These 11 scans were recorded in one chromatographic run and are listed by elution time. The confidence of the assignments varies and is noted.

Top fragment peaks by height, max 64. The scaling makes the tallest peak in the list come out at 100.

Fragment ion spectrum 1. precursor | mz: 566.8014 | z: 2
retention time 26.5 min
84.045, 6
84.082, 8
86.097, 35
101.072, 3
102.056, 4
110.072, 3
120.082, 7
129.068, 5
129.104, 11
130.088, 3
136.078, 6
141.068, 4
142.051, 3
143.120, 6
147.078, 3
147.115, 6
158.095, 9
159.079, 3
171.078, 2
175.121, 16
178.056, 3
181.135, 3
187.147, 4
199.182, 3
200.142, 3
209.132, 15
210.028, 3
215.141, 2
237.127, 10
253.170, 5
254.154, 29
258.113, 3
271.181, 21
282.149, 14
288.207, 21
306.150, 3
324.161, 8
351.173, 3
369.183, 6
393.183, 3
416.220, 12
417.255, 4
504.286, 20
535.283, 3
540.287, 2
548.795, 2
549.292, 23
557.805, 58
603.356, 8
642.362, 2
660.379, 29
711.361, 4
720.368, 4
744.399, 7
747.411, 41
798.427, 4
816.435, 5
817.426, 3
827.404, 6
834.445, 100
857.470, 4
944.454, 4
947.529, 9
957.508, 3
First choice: no reliable match
Observed mass: 1131.588 Da

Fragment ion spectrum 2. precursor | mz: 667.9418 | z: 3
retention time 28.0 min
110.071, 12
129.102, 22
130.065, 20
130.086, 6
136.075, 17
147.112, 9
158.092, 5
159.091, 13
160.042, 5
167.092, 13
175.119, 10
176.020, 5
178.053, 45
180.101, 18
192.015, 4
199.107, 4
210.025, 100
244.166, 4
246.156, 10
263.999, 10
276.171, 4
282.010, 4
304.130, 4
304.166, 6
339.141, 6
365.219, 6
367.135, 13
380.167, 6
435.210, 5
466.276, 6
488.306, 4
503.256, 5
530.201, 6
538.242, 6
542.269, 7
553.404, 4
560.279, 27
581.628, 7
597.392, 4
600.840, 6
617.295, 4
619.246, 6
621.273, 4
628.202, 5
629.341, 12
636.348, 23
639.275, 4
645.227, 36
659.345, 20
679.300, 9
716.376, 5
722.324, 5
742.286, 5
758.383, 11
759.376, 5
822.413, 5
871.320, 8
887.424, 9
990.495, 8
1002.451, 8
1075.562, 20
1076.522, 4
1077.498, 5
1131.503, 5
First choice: [Formyl]-SNHYDPEEDEEYYRK
Confidence: medium
Could also be: S[Formyl]NHYDPEEDEEYYRK (very low)
From protein: Tight junction protein 1 (Tjp1, P39447)
Observed mass: 2000.804 Da
Assignments under the best match:
110.071, 12 (H immonium)
129.102, 22 (y1-H2O)
130.065, 20 (none)
130.086, 6 (y1-NH3)
136.075, 17 (Y immonium)
147.112, 9 (y1)
158.092, 5 (none)
159.091, 13 (none)
160.042, 5 (none)
167.092, 13 (none)
175.119, 10 (none)
176.020, 5 (none)
178.053, 45 (none)
180.101, 18 (none)
192.015, 4 (none)
199.107, 4 (none)
210.025, 100 (none)
244.166, 4 (none)
246.156, 10 (none)
263.999, 10 (none)
276.171, 4 (none)
282.010, 4 (none)
304.130, 4 (none)
304.166, 6 (none)
339.141, 6 (a3)
365.219, 6 (none)
367.135, 13 (b3)
380.167, 6 (none)
435.210, 5 (y6-H2O^2)
466.276, 6 (y3)
488.306, 4 (none)
503.256, 5 (none)
530.201, 6 (b4)
538.242, 6 (none)
542.269, 7 (none)
553.404, 4 (none)
560.279, 27 (none)
581.628, 7 (none)
597.392, 4 (none)
600.840, 6 (none)
617.295, 4 (none)
619.246, 6 (none)
621.273, 4 (none)
628.202, 5 (b5-NH3)
629.341, 12 (y4)
636.348, 23 (none)
639.275, 4 (none)
645.227, 36 (b5)
659.345, 20 (none)
679.300, 9 (y10^2)
716.376, 5 (none)
722.324, 5 (none)
742.286, 5 (b6)
758.383, 11 (y5)
759.376, 5 (none)
822.413, 5 (none)
871.320, 8 (b7)
887.424, 9 (y6)
990.495, 8 (none)
1002.451, 8 (y7)
1075.562, 20 (none)
1076.522, 4 (none)
1077.498, 5 (none)
1131.503, 5 (y8)

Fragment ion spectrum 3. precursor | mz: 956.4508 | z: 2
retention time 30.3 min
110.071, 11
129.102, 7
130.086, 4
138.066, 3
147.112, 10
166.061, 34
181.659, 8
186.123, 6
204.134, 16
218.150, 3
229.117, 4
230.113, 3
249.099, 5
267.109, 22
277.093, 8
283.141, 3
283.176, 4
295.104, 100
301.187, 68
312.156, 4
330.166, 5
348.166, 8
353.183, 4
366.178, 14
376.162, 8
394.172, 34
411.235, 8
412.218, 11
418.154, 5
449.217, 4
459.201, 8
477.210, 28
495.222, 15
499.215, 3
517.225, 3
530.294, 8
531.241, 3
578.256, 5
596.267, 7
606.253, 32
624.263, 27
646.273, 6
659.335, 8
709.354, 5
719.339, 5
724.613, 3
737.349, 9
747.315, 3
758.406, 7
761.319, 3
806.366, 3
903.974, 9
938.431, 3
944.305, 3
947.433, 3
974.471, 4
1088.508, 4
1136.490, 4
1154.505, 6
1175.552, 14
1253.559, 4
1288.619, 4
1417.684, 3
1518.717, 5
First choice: [Formyl]-HEVTEISNTDVETQPGK
Confidence: fairly high
Could also be: nothing close
Theoretical neutral mass: 1910.8858 Da
Mass error: +0.7 ppm
From protein: AHNAK nucleoprotein (Ahnak, E9Q616)
Observed mass: 1910.887 Da
Assignments:
110.071, 11 (H immonium)
129.102, 7 (y1-H2O)
130.086, 4 (y1-NH3)
138.066, 3 (a1)
147.112, 10 (y1)
166.061, 34 (b1)
181.659, 8 (none)
186.123, 6 (y2-H2O)
204.134, 16 (y2)
218.150, 3 (none)
229.117, 4 (int. EV)
230.113, 3 (int. TQ)
249.099, 5 (none)
267.109, 22 (a2)
277.093, 8 (b2-H2O)
283.141, 3 (int. QPG)
283.176, 4 (y3-H2O)
295.104, 100 (b2)
301.187, 68 (y3)
312.156, 4 (int. EVT-H2O)
330.166, 5 (int. EVT)
348.166, 8 (none)
353.183, 4 (none)
366.178, 14 (a3)
376.162, 8 (b3-H2O)
394.172, 34 (b3)
411.235, 8 (y4-H2O)
412.218, 11 (y4-NH3)
418.154, 5 (int. SNTD)
449.217, 4 (none)
459.201, 8 (none)
477.210, 28 (b4-H2O)
495.222, 15 (b4)
499.215, 3 (none)
517.225, 3 (none)
530.294, 8 (y5)
531.241, 3 (none)
578.256, 5 (none)
596.267, 7 (a5)
606.253, 32 (b5-H2O)
624.263, 27 (b5)
646.273, 6 (none)
659.335, 8 (y6)
709.354, 5 (y13^2)
719.339, 5 (b6-H2O)
724.613, 3 (none)
737.349, 9 (b6)
747.315, 3 (none)
758.406, 7 (y7)
761.319, 3 (none)
806.366, 3 (b14^2)
903.974, 9 (none)
938.431, 3 (b8)
944.305, 3 (none)
947.433, 3 (prec-H2O^2)
974.471, 4 (y9)
1088.508, 4 (y10)
1136.490, 4 (b10-H2O)
1154.505, 6 (b10)
1175.552, 14 (y11)
1253.559, 4 (b11)
1288.619, 4 (y12)
1417.684, 3 (y13)
1518.717, 5 (y14)

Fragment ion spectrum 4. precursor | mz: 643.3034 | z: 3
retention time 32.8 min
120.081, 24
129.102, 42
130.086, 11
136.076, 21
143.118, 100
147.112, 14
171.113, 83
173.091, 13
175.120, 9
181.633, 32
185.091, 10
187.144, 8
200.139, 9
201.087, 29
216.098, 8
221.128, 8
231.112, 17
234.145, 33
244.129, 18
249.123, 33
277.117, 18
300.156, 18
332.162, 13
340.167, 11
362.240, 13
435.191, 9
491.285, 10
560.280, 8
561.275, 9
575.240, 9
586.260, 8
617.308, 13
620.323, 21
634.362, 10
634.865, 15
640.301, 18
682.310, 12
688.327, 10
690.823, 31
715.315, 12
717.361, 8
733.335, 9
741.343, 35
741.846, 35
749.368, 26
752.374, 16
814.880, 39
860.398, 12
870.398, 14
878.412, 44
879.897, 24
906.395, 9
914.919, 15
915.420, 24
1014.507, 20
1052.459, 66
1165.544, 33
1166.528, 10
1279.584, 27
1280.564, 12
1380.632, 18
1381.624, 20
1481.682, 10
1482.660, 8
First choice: unidentified
Observed mass: 1926.888 Da

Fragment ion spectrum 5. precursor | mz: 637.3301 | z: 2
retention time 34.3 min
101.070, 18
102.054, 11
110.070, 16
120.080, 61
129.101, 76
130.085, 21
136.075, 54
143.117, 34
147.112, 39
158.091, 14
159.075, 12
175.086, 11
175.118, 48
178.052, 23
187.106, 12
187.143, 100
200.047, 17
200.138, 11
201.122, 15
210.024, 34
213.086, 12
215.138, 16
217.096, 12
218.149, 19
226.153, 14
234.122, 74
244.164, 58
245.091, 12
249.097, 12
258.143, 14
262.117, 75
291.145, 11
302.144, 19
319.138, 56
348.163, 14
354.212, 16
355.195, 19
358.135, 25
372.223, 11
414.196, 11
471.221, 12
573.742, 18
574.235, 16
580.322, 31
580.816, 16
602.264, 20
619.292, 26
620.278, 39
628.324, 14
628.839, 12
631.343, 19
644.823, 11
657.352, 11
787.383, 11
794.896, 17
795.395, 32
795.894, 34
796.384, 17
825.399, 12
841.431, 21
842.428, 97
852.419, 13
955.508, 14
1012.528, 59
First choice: NFGIGQD[Carbamidomethyl]IQPK
Confidence: medium
Could also be: nothing close
Observed mass: 1272.646 Da
Assignments:
101.070, 18 (Q immonium)
102.054, 11 (none)
110.070, 16 (none)
120.080, 61 (F immonium)
129.101, 76 (y1-H2O)
130.085, 21 (y1-NH3)
136.075, 54 (none)
143.117, 34 (none)
147.112, 39 (y1)
158.091, 14 (none)
159.075, 12 (none)
175.086, 11 (none)
175.118, 48 (none)
178.052, 23 (none)
187.106, 12 (none)
187.143, 100 (none)
200.047, 17 (none)
200.138, 11 (none)
201.122, 15 (none)
210.024, 34 (none)
213.086, 12 (none)
215.138, 16 (none)
217.096, 12 (none)
218.149, 19 (none)
226.153, 14 (y2-H2O)
234.122, 74 (a2)
244.164, 58 (y2)
245.091, 12 (b2-NH3)
249.097, 12 (none)
258.143, 14 (none)
262.117, 75 (b2)
291.145, 11 (a3)
302.144, 19 (none)
319.138, 56 (b3)
348.163, 14 (none)
354.212, 16 (y3-H2O)
355.195, 19 (y3-NH3)
358.135, 25 (int. GQD[Carbamidomethyl])
372.223, 11 (y3)
414.196, 11 (int. QD[Carbamidomethyl]I)
471.221, 12 (none)
573.742, 18 (none)
574.235, 16 (none)
580.322, 31 (none)
580.816, 16 (none)
602.264, 20 (none)
619.292, 26 (none)
620.278, 39 (none)
628.324, 14 (prec-H2O^2)
628.839, 12 (none)
631.343, 19 (none)
644.823, 11 (none)
657.352, 11 (y5)
787.383, 11 (none)
794.896, 17 (none)
795.395, 32 (none)
795.894, 34 (none)
796.384, 17 (none)
825.399, 12 (y7-NH3)
841.431, 21 (none)
842.428, 97 (y7)
852.419, 13 (none)
955.508, 14 (y8)
1012.528, 59 (y9)

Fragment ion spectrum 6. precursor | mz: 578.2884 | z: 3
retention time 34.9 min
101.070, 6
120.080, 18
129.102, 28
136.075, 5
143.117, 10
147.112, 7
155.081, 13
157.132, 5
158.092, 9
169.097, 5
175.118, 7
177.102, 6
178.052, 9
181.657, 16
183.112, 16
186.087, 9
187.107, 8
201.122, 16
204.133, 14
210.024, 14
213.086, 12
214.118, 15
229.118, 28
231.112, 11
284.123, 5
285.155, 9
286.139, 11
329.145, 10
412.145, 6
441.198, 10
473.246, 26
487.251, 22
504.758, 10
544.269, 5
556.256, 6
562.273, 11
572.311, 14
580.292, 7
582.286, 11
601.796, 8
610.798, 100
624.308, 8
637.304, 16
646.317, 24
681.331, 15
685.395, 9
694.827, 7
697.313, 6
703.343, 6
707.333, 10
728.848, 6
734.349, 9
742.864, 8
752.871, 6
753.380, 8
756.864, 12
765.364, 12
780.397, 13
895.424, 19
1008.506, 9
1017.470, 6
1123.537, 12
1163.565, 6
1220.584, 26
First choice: LDVNAPDIDVHGPE[Carbamidomethyl]GK
Confidence: medium
Could also be: LDVNAPDIDVH[Carbamidomethyl]GPEGK (very low)
Observed mass: 1731.843 Da
Assignments under the best match:
101.070, 6 (none)
120.080, 18 (none)
129.102, 28 (y1-H2O)
136.075, 5 (none)
143.117, 10 (none)
147.112, 7 (y1)
155.081, 13 (int. GP)
157.132, 5 (none)
158.092, 9 (int. NA-CO)
169.097, 5 (int. AP)
175.118, 7 (none)
177.102, 6 (none)
178.052, 9 (none)
181.657, 16 (none)
183.112, 16 (none)
186.087, 9 (int. NA)
187.107, 8 (y2-NH3)
201.122, 16 (a2)
204.133, 14 (y2)
210.024, 14 (none)
213.086, 12 (int. PD)
214.118, 15 (int. VN)
229.118, 28 (b2)
231.112, 11 (none)
284.123, 5 (int. PE[Carbamidomethyl])
285.155, 9 (int. VNA)
286.139, 11 (none)
329.145, 10 (int. DVN)
412.145, 6 (none)
441.198, 10 (int. PDID)
473.246, 26 (none)
487.251, 22 (y4)
504.758, 10 (y9^2)
544.269, 5 (y5)
556.256, 6 (none)
562.273, 11 (y10^2)
572.311, 14 (none)
580.292, 7 (none)
582.286, 11 (none)
601.796, 8 (y11-H2O^2)
610.798, 100 (y11^2)
624.308, 8 (none)
637.304, 16 (y12-H2O^2)
646.317, 24 (y12^2)
681.331, 15 (y6)
685.395, 9 (none)
694.827, 7 (y13-NH3^2)
697.313, 6 (none)
703.343, 6 (y13^2)
707.333, 10 (b7-H2O)
728.848, 6 (none)
734.349, 9 (none)
742.864, 8 (none)
752.871, 6 (y14^2)
753.380, 8 (none)
756.864, 12 (none)
765.364, 12 (b14^2)
780.397, 13 (y7)
895.424, 19 (y8)
1008.506, 9 (y9)
1017.470, 6 (none)
1123.537, 12 (y10)
1163.565, 6 (none)
1220.584, 26 (y11)

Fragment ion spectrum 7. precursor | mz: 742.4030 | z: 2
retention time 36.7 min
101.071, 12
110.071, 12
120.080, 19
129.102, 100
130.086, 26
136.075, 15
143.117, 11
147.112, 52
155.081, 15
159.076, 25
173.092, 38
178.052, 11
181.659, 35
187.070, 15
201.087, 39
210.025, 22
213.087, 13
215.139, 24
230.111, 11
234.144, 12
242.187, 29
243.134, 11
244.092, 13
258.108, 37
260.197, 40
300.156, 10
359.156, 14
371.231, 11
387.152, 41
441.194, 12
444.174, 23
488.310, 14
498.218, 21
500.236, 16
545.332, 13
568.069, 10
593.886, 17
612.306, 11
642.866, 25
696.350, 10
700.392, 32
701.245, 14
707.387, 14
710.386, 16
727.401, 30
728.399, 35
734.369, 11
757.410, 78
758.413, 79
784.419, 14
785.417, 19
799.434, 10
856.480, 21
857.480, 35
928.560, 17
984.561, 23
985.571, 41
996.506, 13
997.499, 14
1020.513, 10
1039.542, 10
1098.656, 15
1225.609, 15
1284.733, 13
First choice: AEGEIKVPD[Carbamidomethyl]VELK
Confidence: medium
Could also be: nothing close
Observed mass: 1482.791 Da
Assignments:
101.071, 12 (none)
110.071, 12 (none)
120.080, 19 (none)
129.102, 100 (y1-H2O)
130.086, 26 (y1-NH3)
136.075, 15 (none)
143.117, 11 (none)
147.112, 52 (y1)
155.081, 15 (none)
159.076, 25 (none)
173.092, 38 (a2)
178.052, 11 (none)
181.659, 35 (none)
187.070, 15 (none)
201.087, 39 (b2)
210.025, 22 (none)
213.087, 13 (none)
215.139, 24 (none)
230.111, 11 (a3)
234.144, 12 (none)
242.187, 29 (y2-H2O)
243.134, 11 (none)
244.092, 13 (none)
258.108, 37 (b3)
260.197, 40 (y2)
300.156, 10 (int. GEI)
359.156, 14 (a4)
371.231, 11 (y3-H2O)
387.152, 41 (b4)
441.194, 12 (none)
444.174, 23 (none)
488.310, 14 (y4)
498.218, 21 (int. PD[Carbamidomethyl]VE)
500.236, 16 (b5)
545.332, 13 (none)
568.069, 10 (none)
593.886, 17 (none)
612.306, 11 (none)
642.866, 25 (none)
696.350, 10 (none)
700.392, 32 (none)
701.245, 14 (none)
707.387, 14 (none)
710.386, 16 (none)
727.401, 30 (b7)
728.399, 35 (none)
734.369, 11 (none)
757.410, 78 (y6)
758.413, 79 (none)
784.419, 14 (none)
785.417, 19 (none)
799.434, 10 (none)
856.480, 21 (y7)
857.480, 35 (none)
928.560, 17 (none)
984.561, 23 (none)
985.571, 41 (none)
996.506, 13 (b9)
997.499, 14 (none)
1020.513, 10 (none)
1039.542, 10 (none)
1098.656, 15 (none)
1225.609, 15 (none)
1284.733, 13 (none)

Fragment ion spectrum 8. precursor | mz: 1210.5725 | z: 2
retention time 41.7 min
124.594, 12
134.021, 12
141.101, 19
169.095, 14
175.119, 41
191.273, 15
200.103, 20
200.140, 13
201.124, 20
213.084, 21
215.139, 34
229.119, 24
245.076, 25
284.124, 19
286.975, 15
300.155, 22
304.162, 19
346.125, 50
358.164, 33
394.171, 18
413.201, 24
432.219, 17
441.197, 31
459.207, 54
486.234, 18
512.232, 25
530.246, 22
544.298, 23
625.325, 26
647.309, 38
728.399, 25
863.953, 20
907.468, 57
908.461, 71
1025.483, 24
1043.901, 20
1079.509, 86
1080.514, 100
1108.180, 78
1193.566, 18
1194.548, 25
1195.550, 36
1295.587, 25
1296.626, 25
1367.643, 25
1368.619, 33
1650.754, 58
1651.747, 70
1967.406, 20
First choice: LTEDLAQPADATNGDFLSQQER picked at isotope +1
Confidence: low
Could also be: LTEDLAQPADATN[Deamidated]GDFLSQQER (very low)
From protein: TBC1 domain family member 2A (Tbc1d2, B1AVH7)
Observed mass: 2419.130 Da (M+1 peak)
Assignments under the best match:
124.594, 12 (none)
134.021, 12 (none)
141.101, 19 (none)
169.095, 14 (none)
175.119, 41 (y1)
191.273, 15 (none)
200.103, 20 (none)
200.140, 13 (none)
201.124, 20 (none)
213.084, 21 (none)
215.139, 34 (b2)
229.119, 24 (none)
245.076, 25 (none)
284.124, 19 (int. PAD)
286.975, 15 (none)
300.155, 22 (int. DLA)
304.162, 19 (y2)
346.125, 50 (int. TED)
358.164, 33 (none)
394.171, 18 (none)
413.201, 24 (none)
432.219, 17 (y3)
441.197, 31 (b4-H2O)
459.207, 54 (b4)
486.234, 18 (none)
512.232, 25 (none)
530.246, 22 (none)
544.298, 23 (none)
625.325, 26 (b6-H2O)
647.309, 38 (y5)
728.399, 25 (none)
863.953, 20 (none)
907.468, 57 (y7)
908.461, 71 (none)
1025.483, 24 (none)
1043.901, 20 (none)
1079.509, 86 (y9)
1080.514, 100 (y9 iso1)
1108.180, 78 (none)
1193.566, 18 (y10)
1194.548, 25 (none)
1195.550, 36 (none)
1295.587, 25 (none)
1296.626, 25 (none)
1367.643, 25 (none)
1368.619, 33 (none)
1650.754, 58 (none)
1651.747, 70 (none)
1967.406, 20 (none)

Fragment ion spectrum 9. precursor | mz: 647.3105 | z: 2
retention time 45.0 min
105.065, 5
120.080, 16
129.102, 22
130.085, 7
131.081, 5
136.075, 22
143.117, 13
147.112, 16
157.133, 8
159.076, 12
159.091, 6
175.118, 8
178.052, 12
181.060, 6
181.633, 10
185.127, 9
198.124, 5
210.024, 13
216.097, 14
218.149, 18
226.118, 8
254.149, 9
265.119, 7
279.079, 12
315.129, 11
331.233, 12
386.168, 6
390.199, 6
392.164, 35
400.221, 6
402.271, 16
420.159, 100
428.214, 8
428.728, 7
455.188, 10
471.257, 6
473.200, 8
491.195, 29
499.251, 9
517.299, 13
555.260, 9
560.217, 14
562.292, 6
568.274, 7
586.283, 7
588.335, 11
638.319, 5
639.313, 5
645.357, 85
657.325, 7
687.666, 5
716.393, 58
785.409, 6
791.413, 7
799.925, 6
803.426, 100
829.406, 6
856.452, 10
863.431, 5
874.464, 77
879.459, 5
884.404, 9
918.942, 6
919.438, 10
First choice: C[Pyro-carbamidomethyl]YIASAGADALAK
Confidence: medium
Could also be: nothing close
Observed mass: 1292.606 Da
Assignments:
105.065, 5 (none)
120.080, 16 (none)
129.102, 22 (y1-H2O)
130.085, 7 (y1-NH3)
131.081, 5 (int. AS-CO)
136.075, 22 (Y immonium)
143.117, 13 (none)
147.112, 16 (y1)
157.133, 8 (int. IA-CO)
159.076, 12 (int. AS)
159.091, 6 (none)
175.118, 8 (none)
178.052, 12 (none)
181.060, 6 (none)
181.633, 10 (none)
185.127, 9 (int. IA)
198.124, 5 (none)
210.024, 13 (none)
216.097, 14 (int. SAG)
218.149, 18 (y2)
226.118, 8 (none)
254.149, 9 (none)
265.119, 7 (none)
279.079, 12 (a2)
315.129, 11 (int. AGAD)
331.233, 12 (y3)
386.168, 6 (none)
390.199, 6 (none)
392.164, 35 (a3)
400.221, 6 (none)
402.271, 16 (y4)
420.159, 100 (b3)
428.214, 8 (none)
428.728, 7 (y10-H2O^2)
455.188, 10 (none)
471.257, 6 (none)
473.200, 8 (none)
491.195, 29 (b4)
499.251, 9 (none)
517.299, 13 (y5)
555.260, 9 (none)
560.217, 14 (b5-H2O)
562.292, 6 (none)
568.274, 7 (none)
586.283, 7 (none)
588.335, 11 (y6)
638.319, 5 (none)
639.313, 5 (none)
645.357, 85 (y7)
657.325, 7 (none)
687.666, 5 (none)
716.393, 58 (y8)
785.409, 6 (y9-H2O)
791.413, 7 (none)
799.925, 6 (none)
803.426, 100 (y9)
829.406, 6 (none)
856.452, 10 (y10-H2O)
863.431, 5 (none)
874.464, 77 (y10)
879.459, 5 (none)
884.404, 9 (none)
918.942, 6 (none)
919.438, 10 (none)

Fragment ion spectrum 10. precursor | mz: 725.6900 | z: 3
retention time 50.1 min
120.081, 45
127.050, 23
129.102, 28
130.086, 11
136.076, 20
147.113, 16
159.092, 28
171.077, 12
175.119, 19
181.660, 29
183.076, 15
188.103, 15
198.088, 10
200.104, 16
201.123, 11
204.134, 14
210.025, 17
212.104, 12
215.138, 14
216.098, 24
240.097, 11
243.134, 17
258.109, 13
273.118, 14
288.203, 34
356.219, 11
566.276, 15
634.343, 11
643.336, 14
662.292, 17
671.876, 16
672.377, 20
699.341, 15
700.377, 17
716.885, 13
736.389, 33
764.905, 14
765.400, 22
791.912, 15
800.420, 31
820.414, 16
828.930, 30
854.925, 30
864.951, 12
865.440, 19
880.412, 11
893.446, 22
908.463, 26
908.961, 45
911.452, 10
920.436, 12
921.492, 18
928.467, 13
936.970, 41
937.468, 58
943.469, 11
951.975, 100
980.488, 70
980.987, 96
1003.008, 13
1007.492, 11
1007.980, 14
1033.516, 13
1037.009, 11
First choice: NTSSEQEE[Carbamidomethyl]VVEALREEIR
Confidence: very low
Could also be: NTSSEQEEVVEALRE[Carbamidomethyl]EIR (very low); NTSSEQEEVVEALREE[Carbamidomethyl]IR (very low); NTSSEQEEVVE[Carbamidomethyl]ALREEIR (very low)
Observed mass: 2174.048 Da
Assignments under the best match:
120.081, 45 (none)
127.050, 23 (none)
129.102, 28 (none)
130.086, 11 (none)
136.076, 20 (none)
147.113, 16 (none)
159.092, 28 (none)
171.077, 12 (none)
175.119, 19 (y1)
181.660, 29 (none)
183.076, 15 (none)
188.103, 15 (a2)
198.088, 10 (b2-H2O)
200.104, 16 (none)
201.123, 11 (none)
204.134, 14 (none)
210.025, 17 (none)
212.104, 12 (none)
215.138, 14 (none)
216.098, 24 (b2)
240.097, 11 (none)
243.134, 17 (none)
258.109, 13 (none)
273.118, 14 (none)
288.203, 34 (y2)
356.219, 11 (none)
566.276, 15 (none)
634.343, 11 (none)
643.336, 14 (none)
662.292, 17 (none)
671.876, 16 (none)
672.377, 20 (none)
699.341, 15 (none)
700.377, 17 (y11^2)
716.885, 13 (none)
736.389, 33 (none)
764.905, 14 (y12^2)
765.400, 22 (y12^2 iso1)
791.912, 15 (none)
800.420, 31 (none)
820.414, 16 (y13-NH3^2)
828.930, 30 (y13^2)
854.925, 30 (none)
864.951, 12 (none)
865.440, 19 (none)
880.412, 11 (none)
893.446, 22 (y14^2)
908.463, 26 (none)
908.961, 45 (none)
911.452, 10 (none)
920.436, 12 (none)
921.492, 18 (none)
928.467, 13 (y15-NH3^2)
936.970, 41 (y15^2)
937.468, 58 (y15^2 iso1)
943.469, 11 (none)
951.975, 100 (none)
980.488, 70 (y16^2)
980.987, 96 (y16^2 iso1)
1003.008, 13 (none)
1007.492, 11 (none)
1007.980, 14 (none)
1033.516, 13 (none)
1037.009, 11 (none)

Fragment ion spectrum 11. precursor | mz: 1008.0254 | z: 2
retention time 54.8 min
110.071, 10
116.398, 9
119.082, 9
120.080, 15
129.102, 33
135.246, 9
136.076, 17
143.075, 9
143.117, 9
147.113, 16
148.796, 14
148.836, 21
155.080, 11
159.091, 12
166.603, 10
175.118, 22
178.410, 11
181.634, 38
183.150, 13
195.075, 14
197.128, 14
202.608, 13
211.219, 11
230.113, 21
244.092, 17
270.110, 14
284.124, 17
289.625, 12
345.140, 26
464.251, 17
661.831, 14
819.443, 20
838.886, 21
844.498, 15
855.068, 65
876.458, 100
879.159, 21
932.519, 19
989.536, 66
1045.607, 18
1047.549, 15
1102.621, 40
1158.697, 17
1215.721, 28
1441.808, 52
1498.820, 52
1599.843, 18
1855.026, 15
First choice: TQDATGPELILPASIE[Carbamidomethyl]FR
Confidence: medium
Could also be: nothing close
Observed mass: 2014.036 Da
Assignments:
110.071, 10 (none)
116.398, 9 (none)
119.082, 9 (none)
120.080, 15 (F immonium)
129.102, 33 (none)
135.246, 9 (none)
136.076, 17 (none)
143.075, 9 (none)
143.117, 9 (none)
147.113, 16 (none)
148.796, 14 (none)
148.836, 21 (none)
155.080, 11 (int. GP)
159.091, 12 (none)
166.603, 10 (none)
175.118, 22 (y1)
178.410, 11 (none)
181.634, 38 (none)
183.150, 13 (none)
195.075, 14 (none)
197.128, 14 (none)
202.608, 13 (none)
211.219, 11 (none)
230.113, 21 (b2)
244.092, 17 (int. QD)
270.110, 14 (none)
284.124, 17 (int. GPE)
289.625, 12 (none)
345.140, 26 (b3)
464.251, 17 (none)
661.831, 14 (none)
819.443, 20 (none)
838.886, 21 (none)
844.498, 15 (none)
855.068, 65 (none)
876.458, 100 (y7)
879.159, 21 (none)
932.519, 19 (none)
989.536, 66 (y8)
1045.607, 18 (none)
1047.549, 15 (none)
1102.621, 40 (y9)
1158.697, 17 (none)
1215.721, 28 (y10)
1441.808, 52 (y12)
1498.820, 52 (y13)
1599.843, 18 (none)
1855.026, 15 (none)

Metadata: Source organism: Mus musculus. Sample conditions: material: keratinocytes; genotype: Cre-inducible TurboID-MAP3K1 transgenic. enzyme=trypsin. Fragment spectra were generated by HCD and measured on Orbitrap Eclipse.